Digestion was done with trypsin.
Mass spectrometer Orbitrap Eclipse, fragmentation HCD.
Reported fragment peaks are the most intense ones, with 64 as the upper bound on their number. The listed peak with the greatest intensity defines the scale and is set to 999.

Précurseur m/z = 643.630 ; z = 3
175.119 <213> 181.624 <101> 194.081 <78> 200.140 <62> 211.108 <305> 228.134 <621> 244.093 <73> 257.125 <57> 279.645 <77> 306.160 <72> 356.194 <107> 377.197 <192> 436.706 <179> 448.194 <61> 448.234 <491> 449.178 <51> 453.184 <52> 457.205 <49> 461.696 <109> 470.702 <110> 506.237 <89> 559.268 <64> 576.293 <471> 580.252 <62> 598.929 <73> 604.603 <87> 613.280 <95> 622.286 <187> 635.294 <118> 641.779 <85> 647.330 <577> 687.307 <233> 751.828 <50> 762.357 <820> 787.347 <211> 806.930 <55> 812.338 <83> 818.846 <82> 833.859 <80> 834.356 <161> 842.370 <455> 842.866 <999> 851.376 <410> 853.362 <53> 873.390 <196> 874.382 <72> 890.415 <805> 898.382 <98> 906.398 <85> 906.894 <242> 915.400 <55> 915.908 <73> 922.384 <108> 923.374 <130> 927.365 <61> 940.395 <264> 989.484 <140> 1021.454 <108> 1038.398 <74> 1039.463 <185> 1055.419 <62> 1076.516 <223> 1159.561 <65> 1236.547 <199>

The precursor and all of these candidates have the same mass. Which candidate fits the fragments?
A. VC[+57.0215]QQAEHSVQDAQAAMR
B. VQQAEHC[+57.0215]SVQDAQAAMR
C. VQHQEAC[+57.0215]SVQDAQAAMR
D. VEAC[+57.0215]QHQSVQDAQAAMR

Answer: B

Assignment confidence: 0.99
Annotation: y1 +R at 175.119; y2 +M at 306.160; y3 +A at 377.197; y4 +A at 448.234; y5 +Q at 576.293; y6 +A at 647.330; y7 +D at 762.357; y8 +Q at 890.415; y9 +V at 989.484; y10 +S at 1076.516; y11 +C[+57.0215] at 1236.547; y12^2+ +H at 687.307; y13^2+ +E at 751.828; y14^2+ +A at 787.347; y15^2+ +Q at 851.376; y16^2+ +Q at 915.400; b2 +VQ at 228.134; b3 +Q at 356.194; b7 at 853.362; b8 +S at 940.395; b8^2+ at 470.702; b9 +V at 1039.463; b11^2+ +QD at 641.779; y5-17 at 559.268; y8-17 at 873.390; y8-18^2+ at 436.706; y15-18^2+ at 842.370; y15-17^2+ at 842.866; y16-18^2+ at 906.398; y16-17^2+ at 906.894; b2-17 at 211.108; b8-18 at 922.384; b8-17 at 923.374; b8-18^2+ at 461.696; b9-18 at 1021.454; a2 at 200.140; int(QD) at 244.093; int(QQ) at 257.125; int(QQAE) at 457.205; y16^2+ M+1 at 915.908